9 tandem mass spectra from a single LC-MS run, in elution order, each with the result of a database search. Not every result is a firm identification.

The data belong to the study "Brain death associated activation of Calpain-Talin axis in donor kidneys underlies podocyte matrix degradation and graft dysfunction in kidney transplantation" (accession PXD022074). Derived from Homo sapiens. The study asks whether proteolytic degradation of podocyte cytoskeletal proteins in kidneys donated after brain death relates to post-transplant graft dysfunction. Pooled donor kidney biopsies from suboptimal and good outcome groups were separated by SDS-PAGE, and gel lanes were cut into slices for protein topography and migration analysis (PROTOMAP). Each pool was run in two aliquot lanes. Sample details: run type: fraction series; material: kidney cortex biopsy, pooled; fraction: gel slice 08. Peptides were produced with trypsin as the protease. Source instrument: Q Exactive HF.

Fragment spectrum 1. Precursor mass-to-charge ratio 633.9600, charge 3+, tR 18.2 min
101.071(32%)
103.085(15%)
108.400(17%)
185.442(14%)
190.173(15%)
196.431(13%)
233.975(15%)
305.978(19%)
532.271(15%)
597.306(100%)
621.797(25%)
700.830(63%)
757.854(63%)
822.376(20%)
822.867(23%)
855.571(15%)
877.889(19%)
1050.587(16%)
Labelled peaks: 621.797 = y12++, 700.830 = y14++, 757.854 = y15++, 822.376 = y16++, 877.889 = y17-NH3++, 101.071 = a2
Potential peptides:
1) GAQENGTGQATSRN[+0.9840]GHSAR | 55%

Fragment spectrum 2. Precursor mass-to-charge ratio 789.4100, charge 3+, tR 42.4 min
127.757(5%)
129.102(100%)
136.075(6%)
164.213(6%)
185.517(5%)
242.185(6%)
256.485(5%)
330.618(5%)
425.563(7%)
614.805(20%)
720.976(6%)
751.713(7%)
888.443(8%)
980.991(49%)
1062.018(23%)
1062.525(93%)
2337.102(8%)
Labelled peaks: 1062.525 = y20++, 242.185 = b2, 129.102 = y1-H2O
Potential peptides:
1) KISSNPNPVVQMSVGHKAQESK selected as M+1 | 50%

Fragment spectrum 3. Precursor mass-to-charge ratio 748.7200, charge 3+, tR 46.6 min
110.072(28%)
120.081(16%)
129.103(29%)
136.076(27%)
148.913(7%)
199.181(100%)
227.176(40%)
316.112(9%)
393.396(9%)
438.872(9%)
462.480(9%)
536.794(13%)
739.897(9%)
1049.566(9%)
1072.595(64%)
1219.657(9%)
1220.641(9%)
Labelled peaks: 1072.595 = y9, 536.794 = y9++, 1219.657 = y10, 227.176 = b2, 129.103 = y1-H2O, 199.181 = a2, 316.112 = internal ADE, 110.072 = imm(H), 120.081 = imm(F), 136.076 = imm(Y)
Potential peptides:
1) LLADEYTFAFPPHHDTIKK selected as M+1 | 60%

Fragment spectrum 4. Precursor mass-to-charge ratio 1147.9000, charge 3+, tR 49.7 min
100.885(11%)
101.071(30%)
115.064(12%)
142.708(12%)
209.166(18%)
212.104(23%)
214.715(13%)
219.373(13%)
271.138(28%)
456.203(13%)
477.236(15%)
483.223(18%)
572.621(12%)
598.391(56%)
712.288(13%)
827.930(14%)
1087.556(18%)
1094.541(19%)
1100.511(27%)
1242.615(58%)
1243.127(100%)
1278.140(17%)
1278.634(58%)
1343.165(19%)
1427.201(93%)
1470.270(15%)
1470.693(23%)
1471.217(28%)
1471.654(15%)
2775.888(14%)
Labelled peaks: 598.391 = y6, 827.930 = y17++, 1094.541 = y22++, 1243.127 = y25++, 1278.634 = y26++, 1343.165 = y27++, 1427.201 = y29++, 1470.693 = y30++, 271.138 = b3, 483.223 = b5-H2O, 101.071 = imm(Q)
Potential peptides:
1) AAQTESPAEAPSLTQ[+0.9840]ESSPGSMDGDRAVAPAGILK selected as M+1 | 80%
2) AAQTESPAEAPSLTQESSPGSMDGDRAVAPAGILK selected as M+2 | 10%
A deamidated peptide is hard to tell from a heavier isotope of the unmodified one.
Taxon: Homo sapiens

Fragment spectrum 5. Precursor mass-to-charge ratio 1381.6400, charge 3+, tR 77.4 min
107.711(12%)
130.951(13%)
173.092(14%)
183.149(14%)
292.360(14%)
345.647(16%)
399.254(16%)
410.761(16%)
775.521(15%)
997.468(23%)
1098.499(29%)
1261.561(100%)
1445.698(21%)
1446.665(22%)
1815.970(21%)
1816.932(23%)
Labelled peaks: 997.468 = y8, 1098.499 = y9, 1261.561 = y10, 1445.698 = y12, 173.092 = b2
Potential peptides:
1) TASSLSYDIHYWIGQDSSLDEQGAAAIYTTQMDDFLK selected as M+2 | 50%

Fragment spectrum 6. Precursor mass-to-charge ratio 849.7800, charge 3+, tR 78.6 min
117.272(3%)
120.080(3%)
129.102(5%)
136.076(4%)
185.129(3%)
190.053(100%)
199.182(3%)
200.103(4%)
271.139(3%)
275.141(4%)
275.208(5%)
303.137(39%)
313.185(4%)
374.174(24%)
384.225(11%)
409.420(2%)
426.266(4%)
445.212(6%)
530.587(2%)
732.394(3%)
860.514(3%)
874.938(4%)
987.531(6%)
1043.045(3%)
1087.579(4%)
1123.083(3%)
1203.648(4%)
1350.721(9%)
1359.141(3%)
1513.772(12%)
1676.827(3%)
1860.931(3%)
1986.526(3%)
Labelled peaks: 1350.721 = y13, 732.394 = y14++, 185.129 = b2, 426.266 = b4, 129.102 = y1-H2O, 313.185 = y3-H2O, 987.531 = b19-NH3++
Potential peptides:
1) ALIQPSKC[+57.0215]SPLVNISGPLDHSSPK selected as M+2 | 50%
2) ALIQPSKC[+57.0215]SPLVN[+0.9840]ISGPLDHSSPK selected as M+1 | 5%
3) EIMQHRFFAGIVWQHVYEKK selected as M+1 | 5%

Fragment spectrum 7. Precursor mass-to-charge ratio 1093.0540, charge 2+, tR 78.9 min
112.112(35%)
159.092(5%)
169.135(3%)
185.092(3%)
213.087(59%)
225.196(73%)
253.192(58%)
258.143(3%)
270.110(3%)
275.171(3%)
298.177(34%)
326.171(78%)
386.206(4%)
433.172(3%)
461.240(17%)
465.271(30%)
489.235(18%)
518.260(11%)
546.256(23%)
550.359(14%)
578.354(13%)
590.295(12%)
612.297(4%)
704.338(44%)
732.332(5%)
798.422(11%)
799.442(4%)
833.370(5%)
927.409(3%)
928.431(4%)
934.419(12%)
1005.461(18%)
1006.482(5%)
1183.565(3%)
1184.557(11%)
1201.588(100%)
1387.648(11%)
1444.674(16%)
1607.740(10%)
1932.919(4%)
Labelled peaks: 275.171 = y2, 590.295 = y4, 704.338 = y5, 833.370 = y6, 934.419 = y7, 1005.461 = y8, 1201.588 = y10, 1387.648 = y11, 1444.674 = y12, 1607.740 = y13, 1932.919 = y16, 253.192 = b2, 465.271 = b4, 578.354 = b5, 258.143 = y2-NH3, 386.206 = y3-H2O, 1183.565 = y10-H2O, 1184.557 = y10-NH3, 112.112 = a1, 225.196 = a2, 550.359 = a5, 185.092 = internal PD-CO, 213.087 = internal PD, 326.171 = internal LPD, 489.235 = internal PDIY, 546.256 = internal PDIYG, 612.297 = internal PVATEN, 732.332 = internal PDIYGW, 159.092 = imm(W)
Potential peptides:
1) [+26.0157]-LLPDIYGWPVATENWEQK | 90%
Backbone bonds with an ion: 12 of 17; Taxon: Homo sapiens; Residues whose order the peaks leave open: L1-L2, P3-D4, P9-V10, W15-E16, Q17-K18

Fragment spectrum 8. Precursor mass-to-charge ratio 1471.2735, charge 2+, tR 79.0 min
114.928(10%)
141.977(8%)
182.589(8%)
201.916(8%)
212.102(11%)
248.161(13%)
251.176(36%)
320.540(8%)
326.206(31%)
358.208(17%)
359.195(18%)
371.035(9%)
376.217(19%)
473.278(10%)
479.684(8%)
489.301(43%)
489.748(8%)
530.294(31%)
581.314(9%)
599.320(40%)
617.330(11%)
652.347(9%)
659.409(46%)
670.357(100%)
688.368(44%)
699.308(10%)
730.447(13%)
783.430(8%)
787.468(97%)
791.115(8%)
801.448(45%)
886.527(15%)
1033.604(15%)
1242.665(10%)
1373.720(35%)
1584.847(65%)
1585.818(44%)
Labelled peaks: 248.161 = y2, 376.217 = y3, 489.301 = y4, 659.409 = y6, 730.447 = y7, 787.468 = y8, 886.527 = y9, 1033.604 = y10, 1373.720 = y13, 1584.847 = y15, 326.206 = b3, 473.278 = b4, 530.294 = b5, 617.330 = b6, 688.368 = b7, 801.448 = b8, 1242.665 = b12, 358.208 = y3-H2O, 359.195 = y3-NH3, 251.176 = b2-H2O, 599.320 = b6-H2O, 670.357 = b7-H2O, 783.430 = b8-H2O, 212.102 = internal PN, 699.308 = internal PNPENF
Potential peptides:
1) [+42.0106]-LLGFGSALLDNVDPNPENFVGAGIIQTK | 90%
Backbone bonds with an ion: 17 of 27; Taxon: Homo sapiens; Residues whose order the peaks leave open: L1-G3, L9-V12, P14-N15, P16-N18, G23-I24, T27-K28

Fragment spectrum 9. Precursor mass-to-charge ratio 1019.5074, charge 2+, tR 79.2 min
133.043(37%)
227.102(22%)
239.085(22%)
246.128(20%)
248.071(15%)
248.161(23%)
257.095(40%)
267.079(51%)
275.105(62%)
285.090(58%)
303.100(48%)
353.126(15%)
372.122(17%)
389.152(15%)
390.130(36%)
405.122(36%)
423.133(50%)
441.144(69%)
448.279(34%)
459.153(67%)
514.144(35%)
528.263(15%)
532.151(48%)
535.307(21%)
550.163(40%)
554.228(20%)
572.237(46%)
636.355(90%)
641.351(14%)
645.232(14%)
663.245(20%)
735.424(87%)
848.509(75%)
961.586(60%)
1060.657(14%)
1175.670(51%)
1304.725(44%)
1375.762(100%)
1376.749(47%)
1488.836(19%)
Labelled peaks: 248.161 = y2, 448.279 = y4, 535.307 = y5, 636.355 = y6, 735.424 = y7, 848.509 = y8, 961.586 = y9, 1060.657 = y10, 1175.670 = y11, 1304.725 = y12, 1375.762 = y13, 1488.836 = y14, 303.100 = b2, 390.130 = b3, 550.163 = b4, 663.245 = b5, 285.090 = b2-H2O, 372.122 = b3-H2O, 532.151 = b4-H2O, 645.232 = b5-H2O, 275.105 = a2, 248.071 = internal SC[+57.0215], 133.043 = imm(C(cam))
Potential peptides:
1) [+42.0106]-EMSC[+57.0215]IAEDVIIVTSSLTK | 85%
Backbone bonds with an ion: 14 of 17; Taxon: Homo sapiens; Residues whose order the peaks leave open: E1-M2, S15-L16, T17-K18